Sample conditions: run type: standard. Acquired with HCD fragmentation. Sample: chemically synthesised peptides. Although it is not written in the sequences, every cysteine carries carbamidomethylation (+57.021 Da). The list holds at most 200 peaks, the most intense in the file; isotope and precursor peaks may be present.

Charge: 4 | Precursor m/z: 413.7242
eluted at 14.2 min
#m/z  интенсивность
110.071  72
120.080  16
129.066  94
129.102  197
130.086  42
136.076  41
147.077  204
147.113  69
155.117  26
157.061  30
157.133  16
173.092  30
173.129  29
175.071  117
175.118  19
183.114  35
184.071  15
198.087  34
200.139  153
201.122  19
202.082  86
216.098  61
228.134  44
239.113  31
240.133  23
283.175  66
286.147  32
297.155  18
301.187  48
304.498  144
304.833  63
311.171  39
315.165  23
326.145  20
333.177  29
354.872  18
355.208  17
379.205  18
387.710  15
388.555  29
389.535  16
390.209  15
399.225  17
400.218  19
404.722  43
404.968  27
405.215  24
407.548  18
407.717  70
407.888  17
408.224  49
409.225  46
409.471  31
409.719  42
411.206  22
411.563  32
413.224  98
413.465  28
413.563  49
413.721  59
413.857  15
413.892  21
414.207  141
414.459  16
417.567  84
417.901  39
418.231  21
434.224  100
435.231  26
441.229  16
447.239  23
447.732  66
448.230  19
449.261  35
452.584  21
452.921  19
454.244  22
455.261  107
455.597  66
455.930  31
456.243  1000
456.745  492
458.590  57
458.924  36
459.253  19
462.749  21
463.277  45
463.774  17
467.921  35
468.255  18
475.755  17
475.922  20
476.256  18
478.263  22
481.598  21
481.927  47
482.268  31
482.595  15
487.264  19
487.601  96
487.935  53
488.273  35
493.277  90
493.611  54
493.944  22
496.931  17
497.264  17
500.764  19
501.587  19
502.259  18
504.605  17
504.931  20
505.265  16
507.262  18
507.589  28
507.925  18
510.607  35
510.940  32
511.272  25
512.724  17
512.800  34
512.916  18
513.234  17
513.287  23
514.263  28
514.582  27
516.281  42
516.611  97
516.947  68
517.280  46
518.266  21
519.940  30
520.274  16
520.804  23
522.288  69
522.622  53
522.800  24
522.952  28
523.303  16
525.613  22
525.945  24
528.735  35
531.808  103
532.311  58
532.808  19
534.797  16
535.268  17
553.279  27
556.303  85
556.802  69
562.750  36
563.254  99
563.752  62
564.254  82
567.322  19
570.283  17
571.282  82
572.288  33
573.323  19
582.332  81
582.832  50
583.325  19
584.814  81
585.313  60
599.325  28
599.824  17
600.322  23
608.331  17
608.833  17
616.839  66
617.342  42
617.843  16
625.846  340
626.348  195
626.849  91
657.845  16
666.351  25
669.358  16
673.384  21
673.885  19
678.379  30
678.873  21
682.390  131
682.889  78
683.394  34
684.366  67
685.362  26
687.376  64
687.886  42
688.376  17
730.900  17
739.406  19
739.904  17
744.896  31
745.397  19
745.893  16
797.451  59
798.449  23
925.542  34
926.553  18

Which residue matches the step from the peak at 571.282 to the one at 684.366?
The step is 113.084; leucine or isoleucine (L/I) has residue mass 113.084 and matches it.

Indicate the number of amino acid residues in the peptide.
15 amino acid residues.

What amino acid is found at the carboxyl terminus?
K (lysine).

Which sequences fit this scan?
1. SSNLSTHKIIHTGEK	very high, 99%

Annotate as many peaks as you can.
110.071: H immonium, 129.102: y1-H2O, 130.086: y1-NH3, 147.077: a2, 147.113: y1, 157.061: b2-H2O, 175.071: b2, 286.147: y5²⁺, 315.165: y3-H2O, 326.145: int. STH, 333.177: y3, 354.872: y9³⁺, 355.208: y9³⁺ M+1, 388.555: y10³⁺, 399.225: y7²⁺, 409.471: p-NH3⁴⁺, 409.719: p-NH3⁴⁺ M+1, 413.721: p⁴⁺, 417.567: y11³⁺, 417.901: y11³⁺ M+1, 418.231: y11³⁺ M+2, 434.224: y4, 435.231: y4 M+1, 454.244: int. STHK, 455.261: y12³⁺, 455.597: y12³⁺ M+1, 455.930: y12³⁺ M+2, 463.277: y8²⁺, 463.774: y8²⁺ M+1, 475.755: b9-H2O²⁺, 476.256: b9-H2O²⁺ M+1, 493.277: y13³⁺, 493.611: y13³⁺ M+1, 493.944: y13³⁺ M+2, 522.288: y14³⁺, 522.622: y14³⁺ M+1, 522.800: y9-H2O²⁺, 522.952: y14³⁺ M+2, 523.303: y9-H2O²⁺ M+1, 531.808: y9²⁺, 532.311: y9²⁺ M+1, 532.808: y9²⁺ M+2, 571.282: y5, 572.288: y5 M+1, 573.323: y10-H2O²⁺, 582.332: y10²⁺, 582.832: y10²⁺ M+1, 616.839: y11-H2O²⁺, 617.342: y11-H2O²⁺ M+1, 617.843: y11-H2O²⁺ M+2, 625.846: y11²⁺, 626.348: y11²⁺ M+1, 626.849: y11²⁺ M+2, 666.351: y6-H2O, 673.384: y12-H2O²⁺, 673.885: y12-H2O²⁺ M+1, 682.390: y12²⁺, 682.889: y12²⁺ M+1, 683.394: y12²⁺ M+2, 684.366: y6, 730.900: y13-NH3²⁺, 739.406: y13²⁺, 739.904: y13²⁺ M+1, 797.451: y7, 798.449: y7 M+1, 925.542: y8, 926.553: y8 M+1

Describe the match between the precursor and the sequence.
Taking 413.7245 as the calculated m/z, the error equals -0.7 ppm.

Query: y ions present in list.
y1, y3, y4, y5, y6, y7, y8, y9, y10, y11, y12, y13 and y14.